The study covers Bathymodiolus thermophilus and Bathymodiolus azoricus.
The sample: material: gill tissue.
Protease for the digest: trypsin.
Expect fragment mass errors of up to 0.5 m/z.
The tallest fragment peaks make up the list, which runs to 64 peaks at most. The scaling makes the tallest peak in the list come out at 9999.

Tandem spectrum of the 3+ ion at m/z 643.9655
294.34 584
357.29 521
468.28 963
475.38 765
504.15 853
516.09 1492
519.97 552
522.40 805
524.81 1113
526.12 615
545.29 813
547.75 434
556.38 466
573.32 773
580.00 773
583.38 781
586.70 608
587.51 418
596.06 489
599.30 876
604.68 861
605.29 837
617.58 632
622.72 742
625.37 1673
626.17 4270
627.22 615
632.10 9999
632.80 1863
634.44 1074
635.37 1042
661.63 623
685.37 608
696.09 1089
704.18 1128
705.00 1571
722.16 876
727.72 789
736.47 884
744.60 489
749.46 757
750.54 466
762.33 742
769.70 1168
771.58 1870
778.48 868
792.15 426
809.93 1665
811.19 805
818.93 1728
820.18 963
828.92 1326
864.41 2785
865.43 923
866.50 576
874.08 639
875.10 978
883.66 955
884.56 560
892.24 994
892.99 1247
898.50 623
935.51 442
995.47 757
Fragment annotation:
- 294.34: y2 +FK
- 749.46: y6
- 864.41: y7 +D
- 935.51: y8 +A
- 468.28: y8(2+)
- 604.68: y11(2+) +DGT
- 705.00: y13(2+) +SL
- 778.48: y14(2+) +F
- 828.92: y15(2+) +T
- 522.40: b5
- 722.16: b7 +SL
- 995.47: b10 +DGT
- 762.33: b15(2+)
- 818.93: b16(2+) +L
- 524.81: b11-H2O(2+)
- 809.93: b16-H2O(2+)
- 504.15: b5-H2O or y4-NH3
- 750.54: y6 iso1
- 865.43: y7 iso1
Rank 1: DGTTFSLDGTADNNNLFK
Probability correct: 0.99
Mods: none | Theoretical neutral mass: 1928.8752 Da | Mass error: -0.3 ppm | Backbone bonds with an ion: 9 of 17 | Precursor neutral mass: 1928.875 Da